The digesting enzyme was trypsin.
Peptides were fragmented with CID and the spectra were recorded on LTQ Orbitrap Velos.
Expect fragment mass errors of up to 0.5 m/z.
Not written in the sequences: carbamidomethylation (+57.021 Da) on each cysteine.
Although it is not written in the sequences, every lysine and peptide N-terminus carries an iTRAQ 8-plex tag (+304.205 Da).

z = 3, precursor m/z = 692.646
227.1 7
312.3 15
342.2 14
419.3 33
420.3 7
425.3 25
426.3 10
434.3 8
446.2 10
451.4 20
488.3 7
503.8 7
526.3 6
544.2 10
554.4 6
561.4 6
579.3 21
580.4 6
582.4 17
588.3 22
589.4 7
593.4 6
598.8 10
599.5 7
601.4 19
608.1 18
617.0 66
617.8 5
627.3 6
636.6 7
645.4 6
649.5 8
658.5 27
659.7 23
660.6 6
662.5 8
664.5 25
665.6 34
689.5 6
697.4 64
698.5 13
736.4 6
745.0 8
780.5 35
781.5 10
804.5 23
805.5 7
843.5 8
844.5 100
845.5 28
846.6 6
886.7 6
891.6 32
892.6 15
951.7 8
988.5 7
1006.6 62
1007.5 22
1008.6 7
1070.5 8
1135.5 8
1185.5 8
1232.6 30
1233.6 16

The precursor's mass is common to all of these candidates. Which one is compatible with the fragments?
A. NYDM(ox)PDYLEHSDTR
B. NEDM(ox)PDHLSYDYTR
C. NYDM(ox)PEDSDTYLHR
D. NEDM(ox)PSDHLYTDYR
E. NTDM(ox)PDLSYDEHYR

Choice C, NYDM(ox)PEDSDTYLHR.

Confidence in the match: 99%
Assigned peaks:
ion	m/z
y(2)	312.3
y(3)	425.3
y(4)	588.3
y(5)	689.5
y(6)	804.5
y(7)	891.6
y(7)++	446.2
y(8)	1006.6
y(8)++	503.8
y(9)	1135.5
y(10)	1232.6
y(10)++	617.0
b(1)	419.3
b(2)	582.4
b(3)	697.4
b(4)	844.5
b(6)	1070.5
b(7)	1185.5
b(7)++	593.4
b(10)++	745.0
b(13)++	951.7
y(8)-H2O	988.5
y(10)-H2O++	608.1
a(2)	554.4
b(1) iso1	420.3
y(4) iso1	589.4
b(3) iso1	698.5
y(6) iso1	805.5
b(4) iso1	845.5
y(7) iso1	892.6
y(8) iso1	1007.5
y(10) iso1	1233.6